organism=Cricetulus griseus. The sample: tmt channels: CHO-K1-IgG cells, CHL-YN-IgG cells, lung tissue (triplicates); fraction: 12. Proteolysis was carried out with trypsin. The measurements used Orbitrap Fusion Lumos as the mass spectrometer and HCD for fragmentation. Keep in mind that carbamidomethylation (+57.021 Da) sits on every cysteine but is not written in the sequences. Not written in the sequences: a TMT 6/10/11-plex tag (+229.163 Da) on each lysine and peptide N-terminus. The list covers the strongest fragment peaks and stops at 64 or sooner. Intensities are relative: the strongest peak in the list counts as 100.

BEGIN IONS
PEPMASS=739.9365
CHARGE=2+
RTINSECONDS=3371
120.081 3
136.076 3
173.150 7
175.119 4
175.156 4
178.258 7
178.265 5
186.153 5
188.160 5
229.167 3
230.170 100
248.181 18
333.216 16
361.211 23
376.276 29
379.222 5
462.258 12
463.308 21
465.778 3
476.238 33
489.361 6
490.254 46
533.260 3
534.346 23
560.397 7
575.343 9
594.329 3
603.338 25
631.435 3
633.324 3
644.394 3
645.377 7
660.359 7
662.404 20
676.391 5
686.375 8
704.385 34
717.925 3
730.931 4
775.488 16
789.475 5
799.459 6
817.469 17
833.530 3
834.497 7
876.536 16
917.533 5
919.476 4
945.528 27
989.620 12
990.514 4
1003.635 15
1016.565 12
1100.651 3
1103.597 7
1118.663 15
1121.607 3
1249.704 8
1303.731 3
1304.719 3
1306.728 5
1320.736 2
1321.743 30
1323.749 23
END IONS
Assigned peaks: y1 at 376.276 | y2 at 463.308 | y3 at 534.346 | y4 at 662.404 | y5 at 775.488 | y6 at 876.536 | y7 at 989.620 | y8 at 1118.663 | b1 at 361.211 | b2 at 490.254 | b3 at 603.338 | b4 at 704.385 | b5 at 817.469 | b6 at 945.528 | b7 at 1016.565 | b8 at 1103.597 | y4-H2O at 644.394 | y4-NH3 at 645.377 | y8-H2O at 1100.651 | b4-H2O at 686.375 | b5-H2O at 799.459 | a1 at 333.216 | a2 at 462.258 | a3 at 575.343 | a4 at 676.391 | a5 at 789.475 | a6 at 917.533 | p-H2O^2 at 730.931 | whole tag at 230.170
Interpretation: MELTLQASK (prob. 99%)
Modified residues: only the fixed ones
Share of listed intensity explained: 68%
Cleavages seen: 8 of 8
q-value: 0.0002
Taxon: Cricetulus griseus
Neutral mass: 1477.858 Da